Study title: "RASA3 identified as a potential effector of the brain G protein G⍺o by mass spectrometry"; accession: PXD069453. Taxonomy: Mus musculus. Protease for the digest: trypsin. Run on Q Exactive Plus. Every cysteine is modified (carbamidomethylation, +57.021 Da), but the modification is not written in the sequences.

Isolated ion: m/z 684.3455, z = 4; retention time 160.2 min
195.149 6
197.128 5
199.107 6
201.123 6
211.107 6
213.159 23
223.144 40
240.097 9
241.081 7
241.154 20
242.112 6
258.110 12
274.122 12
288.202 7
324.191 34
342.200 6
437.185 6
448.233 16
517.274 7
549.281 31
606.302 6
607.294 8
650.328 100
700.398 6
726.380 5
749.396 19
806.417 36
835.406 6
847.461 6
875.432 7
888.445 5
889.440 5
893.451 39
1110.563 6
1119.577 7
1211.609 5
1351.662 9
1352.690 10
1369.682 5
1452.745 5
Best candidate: (+26)-LTTPTYGDLNHLVSATMSGVTTCLR
P(correct): 0.90
Calculated mass: 2733.3466 Da
Precursor mass error: +2.3 ppm
Matched intensity: 73%
Bonds covered: 11 of 24
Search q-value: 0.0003
Fragment matches:
mz,ion
199.107,TP internal
201.123,VT internal
213.159,a2
223.144,b2-H2O
241.154,b2
274.122,CL internal
288.202,y2
324.191,b3-H2O
342.200,b3
448.233,y3
549.281,y4
650.328,y5
726.380,b13 2+
749.396,y6
806.417,y7
893.451,y8
1352.690,b12